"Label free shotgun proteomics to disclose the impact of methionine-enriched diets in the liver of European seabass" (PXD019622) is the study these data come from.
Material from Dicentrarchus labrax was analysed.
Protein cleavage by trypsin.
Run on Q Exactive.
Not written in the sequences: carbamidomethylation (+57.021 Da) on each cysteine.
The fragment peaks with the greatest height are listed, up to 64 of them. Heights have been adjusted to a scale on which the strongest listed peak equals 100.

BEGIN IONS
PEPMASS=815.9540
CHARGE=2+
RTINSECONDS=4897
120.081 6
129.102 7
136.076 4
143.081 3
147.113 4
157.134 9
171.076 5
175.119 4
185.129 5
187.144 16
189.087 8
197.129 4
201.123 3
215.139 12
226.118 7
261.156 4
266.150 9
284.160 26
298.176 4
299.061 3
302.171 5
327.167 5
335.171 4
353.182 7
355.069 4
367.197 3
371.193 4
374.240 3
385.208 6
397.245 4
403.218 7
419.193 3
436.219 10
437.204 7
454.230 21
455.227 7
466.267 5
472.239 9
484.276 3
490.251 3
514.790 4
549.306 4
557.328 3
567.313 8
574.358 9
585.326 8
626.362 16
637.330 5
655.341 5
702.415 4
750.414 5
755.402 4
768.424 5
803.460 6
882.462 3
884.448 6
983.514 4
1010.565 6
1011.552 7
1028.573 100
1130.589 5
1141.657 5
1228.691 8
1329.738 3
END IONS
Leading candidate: STLTSIPQTQSLLNK, confident
Molecular formula: C70H123N19O25
Theoretical neutral mass: 1629.8938 Da
Error: -0.2 ppm
Intensity explained: 64%
Backbone bonds with an ion: 12 of 14
Ion assignments:
129.10: y1-H2O
147.11: y1
171.08: b2-H2O
187.14: int. TL-CO
189.09: b2
197.13: int. TL-H2O
201.12: int. SI
215.14: int. TL
226.12: int. PQ
261.16: y2
284.16: b3-H2O
298.18: int. SIP
302.17: b3
327.17: int. PQT
374.24: y3
385.21: b4-H2O
403.22: b4
455.23: int. PQTQ
466.27: y8 2+
472.24: b5-H2O
490.25: b5
514.79: y9 2+
557.33: y5-NH3
574.36: y5
585.33: b6-H2O
655.34: int. PQTQSL
702.42: y6
803.46: y7
1010.57: y9-H2O
1011.55: y9-NH3
1028.57: y9
1141.66: y10
1228.69: y11
1329.74: y12